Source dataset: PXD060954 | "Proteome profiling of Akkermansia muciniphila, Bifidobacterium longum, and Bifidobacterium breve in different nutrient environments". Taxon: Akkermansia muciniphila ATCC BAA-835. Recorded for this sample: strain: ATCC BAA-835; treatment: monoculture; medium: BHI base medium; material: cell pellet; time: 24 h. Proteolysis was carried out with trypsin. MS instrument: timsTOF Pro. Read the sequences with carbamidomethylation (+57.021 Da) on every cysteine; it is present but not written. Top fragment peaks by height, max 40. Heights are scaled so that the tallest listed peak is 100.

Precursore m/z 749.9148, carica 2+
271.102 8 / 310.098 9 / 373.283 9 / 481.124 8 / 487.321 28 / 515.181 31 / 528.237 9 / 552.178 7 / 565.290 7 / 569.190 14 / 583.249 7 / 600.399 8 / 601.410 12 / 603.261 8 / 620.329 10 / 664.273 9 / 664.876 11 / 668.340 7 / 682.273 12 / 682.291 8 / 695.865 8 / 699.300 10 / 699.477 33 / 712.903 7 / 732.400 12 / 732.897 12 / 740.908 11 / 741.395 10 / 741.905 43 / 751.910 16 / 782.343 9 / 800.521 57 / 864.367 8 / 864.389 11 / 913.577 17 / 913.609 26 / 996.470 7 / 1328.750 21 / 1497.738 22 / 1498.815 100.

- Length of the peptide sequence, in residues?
  Residue count: 15.

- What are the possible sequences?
  GNNGGDALTVLNILK (almost certain)

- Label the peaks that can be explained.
  373.283 is y3+ | 487.321 is y4+ | 515.181 is b6+ | 569.190 is b7-NH3+ | 600.399 is y5+ | 682.273 is b8-NH3+ | 699.300 is b8+ | 699.477 is y6+ | 712.903 is y14-NH3++ | 740.908 is precursor-H2O++ | 741.395 is precursor-NH3++ | 782.343 is b9-H2O+ | 800.521 is y7+ | 913.609 is y8+ | 1498.815 is precursor+